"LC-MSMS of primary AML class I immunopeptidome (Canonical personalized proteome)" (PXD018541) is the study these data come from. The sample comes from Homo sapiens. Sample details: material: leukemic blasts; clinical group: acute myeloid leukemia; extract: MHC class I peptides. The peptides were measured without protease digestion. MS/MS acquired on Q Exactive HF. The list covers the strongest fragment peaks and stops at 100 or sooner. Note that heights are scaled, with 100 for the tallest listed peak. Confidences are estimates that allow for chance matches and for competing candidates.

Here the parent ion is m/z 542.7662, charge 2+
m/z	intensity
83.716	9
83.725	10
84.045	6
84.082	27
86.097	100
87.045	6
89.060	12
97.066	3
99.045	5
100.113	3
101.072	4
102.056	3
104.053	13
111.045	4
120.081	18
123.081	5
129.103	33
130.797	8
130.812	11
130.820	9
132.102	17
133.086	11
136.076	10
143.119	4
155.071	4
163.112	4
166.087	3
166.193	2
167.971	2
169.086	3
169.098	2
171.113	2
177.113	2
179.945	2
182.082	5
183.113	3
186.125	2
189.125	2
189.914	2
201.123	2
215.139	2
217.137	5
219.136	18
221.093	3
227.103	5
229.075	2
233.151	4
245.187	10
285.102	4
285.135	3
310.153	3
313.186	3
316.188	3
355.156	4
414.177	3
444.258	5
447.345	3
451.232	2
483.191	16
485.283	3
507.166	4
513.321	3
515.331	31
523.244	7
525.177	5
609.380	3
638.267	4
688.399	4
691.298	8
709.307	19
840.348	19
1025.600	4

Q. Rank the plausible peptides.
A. FHEHSAMLL
How sure: 0.99
Lower-ranked matches: n/a

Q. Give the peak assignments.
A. 132.102 y1, 245.187 y2, 285.135 b2, 414.177 b3, 638.267 b5, 709.307 b6, 355.156 b6^2, 840.348 b7, 691.298 b6-H2O, 84.045 imm. E-H2O, 86.097 imm. L/I, 102.056 imm. E, 104.053 imm. M, 120.081 imm. F

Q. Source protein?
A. E3 ubiquitin-protein ligase RNF213 (RNF213, Q63HN8), residues 2651 to 2659.

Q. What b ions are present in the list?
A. b2, b3, b5, b6 and b7.

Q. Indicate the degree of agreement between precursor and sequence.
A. Error in ppm: +0.6 (calculated m/z 542.7659).

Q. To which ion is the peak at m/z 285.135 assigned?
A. That's b2 at m/z 285.135, in other words the first 2 residues (FH), charge 1+.